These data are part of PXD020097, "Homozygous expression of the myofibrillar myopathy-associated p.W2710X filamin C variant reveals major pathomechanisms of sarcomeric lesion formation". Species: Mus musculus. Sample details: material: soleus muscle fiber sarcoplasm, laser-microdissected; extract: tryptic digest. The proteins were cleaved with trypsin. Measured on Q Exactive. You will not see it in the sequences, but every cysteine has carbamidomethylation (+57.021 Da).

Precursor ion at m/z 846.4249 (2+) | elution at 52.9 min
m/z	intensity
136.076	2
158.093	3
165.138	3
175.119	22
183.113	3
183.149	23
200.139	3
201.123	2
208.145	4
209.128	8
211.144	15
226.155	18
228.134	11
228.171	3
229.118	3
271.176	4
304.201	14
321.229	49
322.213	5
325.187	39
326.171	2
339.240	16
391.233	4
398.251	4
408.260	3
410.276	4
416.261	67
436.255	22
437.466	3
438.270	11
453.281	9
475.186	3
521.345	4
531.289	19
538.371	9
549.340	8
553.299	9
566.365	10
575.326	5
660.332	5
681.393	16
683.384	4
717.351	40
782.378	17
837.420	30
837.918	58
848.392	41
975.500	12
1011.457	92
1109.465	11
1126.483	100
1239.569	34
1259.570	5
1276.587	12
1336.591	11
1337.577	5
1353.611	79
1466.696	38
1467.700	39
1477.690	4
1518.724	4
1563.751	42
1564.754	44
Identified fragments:
175.119,y1
416.261,y3
531.289,y4
660.332,y5
717.351,y6
848.392,y7
1011.457,y8
1126.483,y9
1239.569,y10
1353.611,y11
1466.696,y12
1563.751,y13
782.378,y13 2+
226.155,b2
339.240,b3
453.281,b4
566.365,b5
681.393,b6
975.500,b8
1276.587,b11
158.093,y1-NH3
271.176,y2-NH3
398.251,y3-H2O
1109.465,y9-NH3
1336.591,y11-NH3
208.145,b2-H2O
209.128,b2-NH3
321.229,b3-H2O
322.213,b3-NH3
436.255,b4-NH3
549.340,b5-NH3
1259.570,b11-NH3
538.371,a5
837.420,precursor-H2O 2+
837.918,precursor-NH3 2+
183.149,int. PL-CO
200.139,int. LN-CO
201.123,int. ID-CO
211.144,int. PL
228.134,int. LN
229.118,int. ID
325.187,int. PLN
438.270,int. PLNI
553.299,int. PLNID
136.076,imm(Y)
1467.700,y12 isotope
1564.754,y13 isotope
Peptide candidates:
1) KPLNIDYMGEDQLR (almost certain, 99%)
Modifications: none
Theoretical neutral mass: 1690.8349 Da
Precursor mass error: +0.2 ppm
Backbone bonds with an ion: 12 of 13
Organism: Mus musculus
Precursor neutral mass: 1690.835 Da
Residues the ladder does not order: Q12-L13